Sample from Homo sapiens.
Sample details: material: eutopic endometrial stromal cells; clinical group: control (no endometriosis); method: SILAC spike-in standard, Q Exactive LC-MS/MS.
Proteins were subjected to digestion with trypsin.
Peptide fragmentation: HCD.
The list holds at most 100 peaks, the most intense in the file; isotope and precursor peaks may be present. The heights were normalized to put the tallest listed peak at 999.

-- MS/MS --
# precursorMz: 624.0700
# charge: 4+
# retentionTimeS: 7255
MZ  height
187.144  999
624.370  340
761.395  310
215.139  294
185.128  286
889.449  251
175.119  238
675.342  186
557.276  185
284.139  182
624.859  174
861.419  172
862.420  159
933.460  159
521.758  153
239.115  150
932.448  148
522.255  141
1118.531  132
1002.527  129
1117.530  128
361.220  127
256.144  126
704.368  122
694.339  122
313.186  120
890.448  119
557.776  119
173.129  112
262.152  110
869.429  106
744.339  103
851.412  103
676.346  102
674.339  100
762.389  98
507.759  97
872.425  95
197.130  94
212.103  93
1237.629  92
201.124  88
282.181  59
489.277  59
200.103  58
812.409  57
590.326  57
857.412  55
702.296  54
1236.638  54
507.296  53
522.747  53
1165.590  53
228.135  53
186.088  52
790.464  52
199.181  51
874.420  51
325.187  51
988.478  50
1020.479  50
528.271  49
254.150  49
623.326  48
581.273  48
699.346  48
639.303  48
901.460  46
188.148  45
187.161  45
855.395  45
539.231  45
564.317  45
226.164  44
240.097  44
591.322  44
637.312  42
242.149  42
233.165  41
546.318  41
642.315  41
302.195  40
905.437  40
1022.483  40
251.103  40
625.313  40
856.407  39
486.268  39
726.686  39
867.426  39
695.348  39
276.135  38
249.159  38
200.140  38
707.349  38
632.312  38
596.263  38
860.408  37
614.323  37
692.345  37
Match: LTPASSTHPNLHAYLQGNTQVSR isolated at M+1
How sure: likely, 70%
Other possibilities: LTPASSTHPN[Deamidated]LHAYLQGNTQVSR [unlikely, 15%]
The extra dalton could be deamidation or an isotope peak.
Taxon: Homo sapiens
Peak assignments (first sequence): 187.14 = a2 | 761.40 = y7 | 215.14 = b2 | 889.45 = y8 | 175.12 = y1 | 1002.53 = y9 | 361.22 = y3 | 704.37 = y6 | 890.45 = y8 iso1 | 262.15 = y2 | 872.43 = y8-NH3 | 197.13 = b2-H2O | 489.28 = y4 | 590.33 = y5 | 1236.64 = y11 | 1165.59 = y10 | 325.19 = PNL internal | 988.48 = b10-H2O | 581.27 = PASSTH internal | 188.15 = a2 iso1